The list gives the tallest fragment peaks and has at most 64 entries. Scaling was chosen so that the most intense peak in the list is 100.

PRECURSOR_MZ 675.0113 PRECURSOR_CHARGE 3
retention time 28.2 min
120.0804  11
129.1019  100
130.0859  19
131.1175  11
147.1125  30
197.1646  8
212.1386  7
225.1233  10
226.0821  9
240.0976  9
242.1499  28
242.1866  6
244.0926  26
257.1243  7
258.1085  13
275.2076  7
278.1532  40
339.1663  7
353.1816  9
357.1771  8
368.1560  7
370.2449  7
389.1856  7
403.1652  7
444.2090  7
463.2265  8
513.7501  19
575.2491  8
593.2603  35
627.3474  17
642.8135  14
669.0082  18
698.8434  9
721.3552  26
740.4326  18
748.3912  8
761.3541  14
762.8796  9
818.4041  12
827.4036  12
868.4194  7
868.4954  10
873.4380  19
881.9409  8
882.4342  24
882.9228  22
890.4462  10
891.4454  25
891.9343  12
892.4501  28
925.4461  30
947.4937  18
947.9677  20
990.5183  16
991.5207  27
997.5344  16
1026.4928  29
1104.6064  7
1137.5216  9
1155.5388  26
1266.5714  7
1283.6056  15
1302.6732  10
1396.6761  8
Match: KLQQ[+0.9840]QLQETGFKGEEMK (likely) or KLQQQ[+0.9840]LQETGFKGEEMK (unlikely)
Same sequence; the site is what is uncertain.
Precursor neutral mass: 2022.012 Da
Labelled peaks (best match):
129.1019 y1-H2O
278.1532 y2
593.2603 y5
925.4461 y8
147.1125 y1
1026.4928 y9
242.1499 LQ internal
1155.5388 y10
721.3552 y6
947.9677 y16++
873.4380 b15++
130.0859 y1-NH3
513.7501 y9++
669.0082 p-H2O+++
740.4326 b6
627.3474 b5
997.5344 b8
1283.6056 y11
258.1085 QQ[+0.9840] internal
827.4036 y14++
120.0804 F immonium
868.4954 b7
1302.6732 b11
762.8796 y13++
1137.5216 y10-H2O
698.8434 y12++
1396.6761 y12
575.2491 y5-H2O
463.2265 y8++
1266.5714 y11-NH3
868.4194 y7
370.2449 b3
389.1856 y3-H2O
444.2090 KGEE internal
242.1866 b2

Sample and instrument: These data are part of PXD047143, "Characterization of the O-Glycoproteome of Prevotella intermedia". The sample is from Prevotella intermedia ATCC 25611 = DSM 20706. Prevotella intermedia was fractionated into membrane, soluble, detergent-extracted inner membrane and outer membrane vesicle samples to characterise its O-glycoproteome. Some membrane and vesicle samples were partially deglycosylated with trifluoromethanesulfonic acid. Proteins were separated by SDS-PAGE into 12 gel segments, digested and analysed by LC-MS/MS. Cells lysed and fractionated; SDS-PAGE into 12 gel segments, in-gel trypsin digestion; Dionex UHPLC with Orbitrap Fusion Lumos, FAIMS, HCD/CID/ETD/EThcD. Proteolytic enzyme: trypsin. The instrument used was Orbitrap Fusion Lumos.